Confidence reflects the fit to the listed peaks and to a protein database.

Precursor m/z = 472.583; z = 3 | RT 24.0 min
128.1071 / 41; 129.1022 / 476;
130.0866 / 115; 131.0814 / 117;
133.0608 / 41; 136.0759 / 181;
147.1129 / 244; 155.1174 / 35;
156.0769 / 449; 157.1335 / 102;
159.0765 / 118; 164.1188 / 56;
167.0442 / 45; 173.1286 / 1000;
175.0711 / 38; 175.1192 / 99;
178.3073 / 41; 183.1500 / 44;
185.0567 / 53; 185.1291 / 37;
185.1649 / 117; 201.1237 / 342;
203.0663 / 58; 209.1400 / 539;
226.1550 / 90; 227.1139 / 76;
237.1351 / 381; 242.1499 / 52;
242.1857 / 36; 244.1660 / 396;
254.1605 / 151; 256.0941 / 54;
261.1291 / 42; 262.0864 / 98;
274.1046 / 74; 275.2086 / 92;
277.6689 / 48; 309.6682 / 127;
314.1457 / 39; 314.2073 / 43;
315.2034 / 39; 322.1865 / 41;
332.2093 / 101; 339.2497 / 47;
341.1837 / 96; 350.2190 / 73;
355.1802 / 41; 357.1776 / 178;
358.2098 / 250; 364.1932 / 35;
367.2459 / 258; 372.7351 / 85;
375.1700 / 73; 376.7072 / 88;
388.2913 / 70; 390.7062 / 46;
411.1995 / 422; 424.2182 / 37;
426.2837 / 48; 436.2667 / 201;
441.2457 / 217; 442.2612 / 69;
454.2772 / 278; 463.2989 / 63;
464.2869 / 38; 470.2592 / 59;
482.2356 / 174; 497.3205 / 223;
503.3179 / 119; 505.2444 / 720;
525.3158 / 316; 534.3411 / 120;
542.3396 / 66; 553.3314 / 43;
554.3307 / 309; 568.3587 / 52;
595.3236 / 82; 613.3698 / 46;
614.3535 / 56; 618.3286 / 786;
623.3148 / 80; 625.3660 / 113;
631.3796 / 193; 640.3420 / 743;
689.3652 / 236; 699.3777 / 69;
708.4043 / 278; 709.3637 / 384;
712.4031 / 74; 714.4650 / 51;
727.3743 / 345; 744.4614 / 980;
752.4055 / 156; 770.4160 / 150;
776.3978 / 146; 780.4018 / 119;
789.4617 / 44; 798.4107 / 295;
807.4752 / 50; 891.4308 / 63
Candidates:
1) RPISADSAIM[Oxidation]NPK	99%
Modified residues: oxidation on M10
Calculated mass: 1414.7238 Da
Intensity explained: 66%
Backbone bonds with an ion: 11 of 12
Residues whose order the peaks leave open: R1-P2
Peak identities: y1-H2O = 129.1022, y1-NH3 = 130.0866, internal SA-CO = 131.0814, y1 = 147.1129, internal AI-CO = 157.1335, internal SA = 159.0765, internal IS-CO = 173.1286, internal DS-CO = 175.0711, b3-H2O++ = 175.1192, internal DS-H2O = 185.0567, internal AI = 185.1291, internal IS = 201.1237, internal DS = 203.0663, y2-H2O = 226.1550, b2-NH3 = 237.1351, y2 = 244.1660, b2 = 254.1605, internal SAD-H2O = 256.0941, internal IM[Oxidation] = 261.1291, internal M[Oxidation]N = 262.0864, internal SAD = 274.1046, y5-CH4SO++ = 277.6689, y5++ = 309.6682, a3 = 339.2497, y3-NH3 = 341.1837, b3-NH3 = 350.2190, y3 = 358.2098, b7++ = 364.1932, b3 = 367.2459, internal IM[Oxidation]N = 375.1700, b8-H2O++ = 390.7062, a4 = 426.2837, b4-H2O = 436.2667, y4-CH4SO = 441.2457, b4 = 454.2772, a5 = 497.3205, y4 = 505.2444, b5 = 525.3158, y5-CH4SO = 554.3307, y5 = 618.3286, b6-NH3 = 623.3148, y6-CH4SO = 625.3660, b6 = 640.3420, y6 = 689.3652, a7 = 699.3777, b7-H2O = 709.3637, y7-CH4SO = 712.4031, b7 = 727.3743, a8 = 770.4160, y7 = 776.3978, b8-H2O = 780.4018, b8 = 798.4107, y8 = 891.4308

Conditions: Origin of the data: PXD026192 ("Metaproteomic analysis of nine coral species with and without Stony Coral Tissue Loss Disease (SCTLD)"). enzyme=trypsin. Run on Orbitrap Fusion Lumos.